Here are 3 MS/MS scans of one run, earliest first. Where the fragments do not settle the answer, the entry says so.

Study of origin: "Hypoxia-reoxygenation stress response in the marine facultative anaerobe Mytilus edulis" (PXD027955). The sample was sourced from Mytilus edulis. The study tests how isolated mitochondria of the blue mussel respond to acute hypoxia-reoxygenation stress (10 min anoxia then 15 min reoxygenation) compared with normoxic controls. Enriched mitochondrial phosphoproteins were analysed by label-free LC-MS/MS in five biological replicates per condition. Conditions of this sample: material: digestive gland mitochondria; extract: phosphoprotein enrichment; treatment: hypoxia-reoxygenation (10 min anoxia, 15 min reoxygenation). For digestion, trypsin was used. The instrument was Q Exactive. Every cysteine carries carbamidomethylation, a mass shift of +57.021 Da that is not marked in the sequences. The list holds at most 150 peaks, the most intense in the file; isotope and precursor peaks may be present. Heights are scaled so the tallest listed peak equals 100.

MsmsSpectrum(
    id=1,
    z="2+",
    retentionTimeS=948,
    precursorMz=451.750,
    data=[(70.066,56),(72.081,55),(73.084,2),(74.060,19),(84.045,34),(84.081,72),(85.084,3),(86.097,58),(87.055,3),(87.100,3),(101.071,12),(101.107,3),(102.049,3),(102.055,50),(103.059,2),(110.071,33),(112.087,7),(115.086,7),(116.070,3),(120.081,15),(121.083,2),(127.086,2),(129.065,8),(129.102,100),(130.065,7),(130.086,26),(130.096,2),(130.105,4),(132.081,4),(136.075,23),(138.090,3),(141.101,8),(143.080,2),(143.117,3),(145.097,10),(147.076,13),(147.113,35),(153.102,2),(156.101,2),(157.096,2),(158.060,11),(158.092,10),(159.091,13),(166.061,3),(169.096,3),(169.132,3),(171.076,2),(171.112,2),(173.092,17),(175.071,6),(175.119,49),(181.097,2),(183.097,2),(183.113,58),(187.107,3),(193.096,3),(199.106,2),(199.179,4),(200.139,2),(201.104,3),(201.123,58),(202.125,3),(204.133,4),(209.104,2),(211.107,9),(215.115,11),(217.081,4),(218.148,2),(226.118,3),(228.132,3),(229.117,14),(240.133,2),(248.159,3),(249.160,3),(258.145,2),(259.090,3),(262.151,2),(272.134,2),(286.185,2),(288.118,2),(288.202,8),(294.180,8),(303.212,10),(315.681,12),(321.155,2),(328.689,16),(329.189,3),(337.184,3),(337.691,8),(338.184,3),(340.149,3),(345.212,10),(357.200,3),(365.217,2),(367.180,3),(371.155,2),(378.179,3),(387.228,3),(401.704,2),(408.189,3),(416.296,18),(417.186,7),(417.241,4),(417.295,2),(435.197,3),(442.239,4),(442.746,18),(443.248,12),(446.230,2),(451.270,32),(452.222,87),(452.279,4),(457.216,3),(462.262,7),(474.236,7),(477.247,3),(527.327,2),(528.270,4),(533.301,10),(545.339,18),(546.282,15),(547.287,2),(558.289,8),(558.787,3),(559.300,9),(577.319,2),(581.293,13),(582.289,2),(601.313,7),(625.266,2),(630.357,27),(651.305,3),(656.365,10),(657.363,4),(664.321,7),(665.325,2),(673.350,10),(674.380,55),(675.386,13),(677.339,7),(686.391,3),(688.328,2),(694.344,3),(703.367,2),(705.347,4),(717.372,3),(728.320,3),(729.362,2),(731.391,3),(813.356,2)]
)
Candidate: EVEELRK
Confidence: fairly high
Modifications: none | Monoisotopic mass: 901.4869 Da | Cleavages seen: 6 of 6 | Order not fixed by the main ion series: none
Annotated peaks: imm V = 72.081, imm V+i = 73.084, imm E-H2O = 84.045, imm K-NH3 = 84.081, imm K-NH3+i = 85.084, imm L/I = 86.097, imm L/I+i = 87.100, imm K = 101.107, a1 = 102.055, a1+i = 103.059, imm R-NH3 = 112.087, y1-H2O = 129.102, y1-NH3 = 130.086, y1 = 147.113, a2 = 201.123, a2+i = 202.125, b2-H2O = 211.107, b2 = 229.117, y2-NH3 = 286.185, y2 = 303.212, y5-H2O(2+) = 328.689, y5-H2O(2+)+i = 329.189, y5(2+) = 337.691, b3-H2O = 340.149, y6(2+) = 387.228, y3 = 416.296, y3+i = 417.295, p-H2O(2+) = 442.746, p-H2O(2+)+i = 443.248, y4-H2O = 527.327, y4 = 545.339, y5-H2O = 656.365, y5-H2O+i = 657.363, y5 = 674.380, y5+i = 675.386

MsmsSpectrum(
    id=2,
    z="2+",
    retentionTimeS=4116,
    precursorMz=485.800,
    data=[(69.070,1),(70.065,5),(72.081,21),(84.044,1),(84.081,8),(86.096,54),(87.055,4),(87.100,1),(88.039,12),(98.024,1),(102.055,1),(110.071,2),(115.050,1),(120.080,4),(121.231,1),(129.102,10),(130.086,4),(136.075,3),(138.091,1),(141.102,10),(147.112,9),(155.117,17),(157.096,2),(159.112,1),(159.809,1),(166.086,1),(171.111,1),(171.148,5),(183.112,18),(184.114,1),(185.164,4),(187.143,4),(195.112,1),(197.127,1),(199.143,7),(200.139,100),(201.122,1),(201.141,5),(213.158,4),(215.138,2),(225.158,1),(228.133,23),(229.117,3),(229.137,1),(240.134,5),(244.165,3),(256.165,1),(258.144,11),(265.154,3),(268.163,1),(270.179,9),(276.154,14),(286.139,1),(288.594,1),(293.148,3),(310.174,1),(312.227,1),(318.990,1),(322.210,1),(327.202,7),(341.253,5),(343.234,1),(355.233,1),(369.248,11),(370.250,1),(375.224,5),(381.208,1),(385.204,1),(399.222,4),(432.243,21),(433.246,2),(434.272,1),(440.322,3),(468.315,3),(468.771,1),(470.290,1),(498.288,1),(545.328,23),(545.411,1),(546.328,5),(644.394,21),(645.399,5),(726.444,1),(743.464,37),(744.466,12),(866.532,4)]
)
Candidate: SIPKLGEVK
Confidence: low
Other contenders: SIPKLGVEK, very low
Annotated peaks (best match): imm P = 70.065, imm V = 72.081, imm E-H2O = 84.044, imm K-NH3 = 84.081, imm L/I = 86.096, imm L/I+i = 87.100, imm E = 102.055, y1-H2O = 129.102, y1-NH3 = 130.086, y1 = 147.112, b2-H2O = 183.112, b2-H2O+i = 184.114, b2 = 201.122, b5(2+) = 270.179, int GEV = 286.139, y3 = 375.224, int LGEV = 399.222, y4 = 432.243, y4+i = 433.246, y5 = 545.328, y5+i = 546.328, y8-NH3 = 866.532

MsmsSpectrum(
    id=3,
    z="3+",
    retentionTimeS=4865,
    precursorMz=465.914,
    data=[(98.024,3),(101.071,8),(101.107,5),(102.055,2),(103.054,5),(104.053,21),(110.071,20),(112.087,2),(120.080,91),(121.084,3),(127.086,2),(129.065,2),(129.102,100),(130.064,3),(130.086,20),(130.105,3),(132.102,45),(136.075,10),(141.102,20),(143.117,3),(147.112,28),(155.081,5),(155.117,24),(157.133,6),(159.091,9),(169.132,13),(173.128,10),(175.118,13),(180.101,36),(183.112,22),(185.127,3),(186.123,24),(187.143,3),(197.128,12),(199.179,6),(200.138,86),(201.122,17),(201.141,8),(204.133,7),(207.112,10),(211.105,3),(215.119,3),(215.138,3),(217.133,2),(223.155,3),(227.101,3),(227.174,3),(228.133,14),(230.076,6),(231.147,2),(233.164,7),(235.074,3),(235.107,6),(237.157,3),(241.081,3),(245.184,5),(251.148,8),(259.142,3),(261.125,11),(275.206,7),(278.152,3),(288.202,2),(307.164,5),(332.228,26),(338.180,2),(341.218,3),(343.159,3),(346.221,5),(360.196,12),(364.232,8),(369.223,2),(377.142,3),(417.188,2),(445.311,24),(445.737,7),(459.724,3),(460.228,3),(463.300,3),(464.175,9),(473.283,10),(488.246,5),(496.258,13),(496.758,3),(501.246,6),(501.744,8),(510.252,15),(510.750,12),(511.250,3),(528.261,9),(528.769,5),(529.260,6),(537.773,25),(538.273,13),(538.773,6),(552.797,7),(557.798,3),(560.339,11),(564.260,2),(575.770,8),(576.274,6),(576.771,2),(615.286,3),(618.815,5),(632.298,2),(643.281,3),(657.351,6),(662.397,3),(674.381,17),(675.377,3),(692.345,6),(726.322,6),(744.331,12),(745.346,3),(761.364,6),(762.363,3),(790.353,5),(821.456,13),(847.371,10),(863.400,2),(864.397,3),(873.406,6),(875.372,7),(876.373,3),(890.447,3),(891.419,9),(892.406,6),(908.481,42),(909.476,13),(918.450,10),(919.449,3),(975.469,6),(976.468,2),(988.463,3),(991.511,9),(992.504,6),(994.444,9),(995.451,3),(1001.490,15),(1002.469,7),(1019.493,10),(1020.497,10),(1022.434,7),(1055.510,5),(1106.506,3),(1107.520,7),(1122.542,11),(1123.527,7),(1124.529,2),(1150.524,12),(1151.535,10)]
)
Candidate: no reliable match